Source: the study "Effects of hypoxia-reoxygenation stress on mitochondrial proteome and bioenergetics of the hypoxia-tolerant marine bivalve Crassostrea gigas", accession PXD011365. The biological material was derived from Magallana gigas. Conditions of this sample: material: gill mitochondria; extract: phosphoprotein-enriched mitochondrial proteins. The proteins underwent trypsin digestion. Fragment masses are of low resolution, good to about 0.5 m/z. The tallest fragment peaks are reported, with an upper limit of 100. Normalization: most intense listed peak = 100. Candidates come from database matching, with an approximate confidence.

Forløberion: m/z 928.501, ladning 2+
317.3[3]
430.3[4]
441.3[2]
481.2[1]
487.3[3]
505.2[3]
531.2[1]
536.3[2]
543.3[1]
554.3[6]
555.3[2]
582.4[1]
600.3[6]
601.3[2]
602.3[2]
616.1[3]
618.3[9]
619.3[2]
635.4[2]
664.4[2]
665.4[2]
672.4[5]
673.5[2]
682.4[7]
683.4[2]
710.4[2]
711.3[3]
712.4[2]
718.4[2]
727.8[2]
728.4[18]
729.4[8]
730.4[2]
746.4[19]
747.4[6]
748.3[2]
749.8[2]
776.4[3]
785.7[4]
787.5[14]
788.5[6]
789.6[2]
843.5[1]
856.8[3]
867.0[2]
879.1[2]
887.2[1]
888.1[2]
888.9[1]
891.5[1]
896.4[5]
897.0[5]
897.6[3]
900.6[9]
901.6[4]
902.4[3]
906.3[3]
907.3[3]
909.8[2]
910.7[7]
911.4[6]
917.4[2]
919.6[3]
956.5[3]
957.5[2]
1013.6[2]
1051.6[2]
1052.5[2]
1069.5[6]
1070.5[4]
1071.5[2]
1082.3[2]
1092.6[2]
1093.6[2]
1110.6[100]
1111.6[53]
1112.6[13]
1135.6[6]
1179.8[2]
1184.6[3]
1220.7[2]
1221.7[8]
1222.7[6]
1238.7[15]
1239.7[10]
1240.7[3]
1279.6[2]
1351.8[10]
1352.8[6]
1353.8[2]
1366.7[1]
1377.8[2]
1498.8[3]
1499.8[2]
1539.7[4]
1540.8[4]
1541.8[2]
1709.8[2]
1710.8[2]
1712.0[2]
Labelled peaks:
  317.3 y3 +GLK
  430.3 y4 +I
  672.4 y6 +NQ
  787.5 y7 +D
  900.6 y8 +L
  1110.6 y10 +PL
  1238.7 y11 +Q
  1351.8 y12 +L
  1498.8 y13 +M(ox)
  505.2 b6
  618.3 b7 +L
  746.4 b8 +Q
  956.5 b10 +PL
  1069.5 b11 +L
  1184.6 b12 +D
  1539.7 b15 +NQI
  1709.8 b17 +GL
  1092.6 y10-H2O
  1221.7 y11-NH3
  487.3 b6-H2O
  600.3 b7-H2O
  728.4 b8-H2O
  1051.6 b11-H2O
  919.6 p-H2O²⁺
  619.3 b7+i
  673.5 y6+i
  747.4 b8+i
  788.5 y7+i
  901.6 y8+i
  957.5 b10+i
  1070.5 b11+i
  1111.6 y10+i
  1222.7 y11-NH3+i
  1239.7 y11+i
  1352.8 y12+i
  1499.8 y13+i
  1540.8 b15+i
  1710.8 b17+i
Call: GSAAAM(ox)LQPLLDNQIGLK, 0.99
Monoisotopic mass: 1854.9873 Da | Matched intensity: 68% | Bonds covered: 10 of 17